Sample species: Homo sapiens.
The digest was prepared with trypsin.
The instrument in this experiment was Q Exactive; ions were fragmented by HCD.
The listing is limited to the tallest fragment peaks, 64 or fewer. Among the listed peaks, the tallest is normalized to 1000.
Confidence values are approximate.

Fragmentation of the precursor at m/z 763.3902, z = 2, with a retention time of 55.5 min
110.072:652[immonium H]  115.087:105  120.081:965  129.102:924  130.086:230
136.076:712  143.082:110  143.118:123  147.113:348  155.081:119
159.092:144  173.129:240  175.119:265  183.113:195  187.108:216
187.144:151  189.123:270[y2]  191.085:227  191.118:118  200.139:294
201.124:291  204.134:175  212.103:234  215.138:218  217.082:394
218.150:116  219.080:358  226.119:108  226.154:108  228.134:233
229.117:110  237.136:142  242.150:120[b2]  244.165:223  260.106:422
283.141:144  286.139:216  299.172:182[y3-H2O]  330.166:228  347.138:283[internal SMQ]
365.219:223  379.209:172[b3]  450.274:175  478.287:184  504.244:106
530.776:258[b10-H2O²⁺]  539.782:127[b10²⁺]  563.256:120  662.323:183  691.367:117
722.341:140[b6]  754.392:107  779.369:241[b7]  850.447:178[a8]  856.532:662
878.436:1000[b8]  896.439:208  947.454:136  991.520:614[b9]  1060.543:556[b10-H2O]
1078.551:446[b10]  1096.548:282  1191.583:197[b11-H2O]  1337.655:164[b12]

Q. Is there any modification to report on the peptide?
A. No.

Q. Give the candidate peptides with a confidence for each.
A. LQHVEDGVLSMQVA [secure, 99%]

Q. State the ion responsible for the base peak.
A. The peak at m/z 878.436 is the ion b8, which here means the first 8 residues (LQHVEDGV), charge 1+.